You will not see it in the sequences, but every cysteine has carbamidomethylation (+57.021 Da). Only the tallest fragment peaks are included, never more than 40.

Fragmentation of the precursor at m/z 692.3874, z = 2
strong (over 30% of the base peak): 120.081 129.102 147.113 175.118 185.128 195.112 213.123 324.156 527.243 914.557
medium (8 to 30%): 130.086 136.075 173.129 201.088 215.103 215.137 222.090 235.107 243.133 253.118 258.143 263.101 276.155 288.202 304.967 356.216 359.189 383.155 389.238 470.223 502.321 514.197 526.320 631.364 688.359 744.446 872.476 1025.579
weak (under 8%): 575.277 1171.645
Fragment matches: y1 (147.113), y2 (276.155), y3 (389.238), y4 (502.321), y5 (631.364), y6 (744.446), y8 (914.557), y10 (1171.645), b2 (213.123), b4 (470.223), b5 (527.243), y1-H2O (129.102), y1-NH3 (130.086), y2-H2O (258.143), y9-NH3 (1025.579), b2-H2O (195.112), b3-H2O (324.156), a2 (185.128), internal IE-CO (215.137), internal IE (243.133), internal LIE (356.216)
Possible peptides:
1. [Delta:H(2)C(2)]-VSEQGLIEILEK	high
Calculated monoisotopic mass: 1382.7657 Da | Bond coverage: 9 of 11 | Source protein: Programmed cell death protein 5 (Pdcd5, P56812) | Protein positions: 87-98 | Taxon: Mus musculus | Order taken from the database: V1-S2, E3-Q4

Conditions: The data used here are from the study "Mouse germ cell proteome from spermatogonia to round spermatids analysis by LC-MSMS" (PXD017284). Species of origin: Mus musculus. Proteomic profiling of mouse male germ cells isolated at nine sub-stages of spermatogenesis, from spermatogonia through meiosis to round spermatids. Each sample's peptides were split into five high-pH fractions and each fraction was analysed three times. Sample details: material: male germ cells; time: round spermatids; fraction: fraction 1. Digest: trypsin. The instrument in this experiment was Q Exactive HF; ions were fragmented by HCD.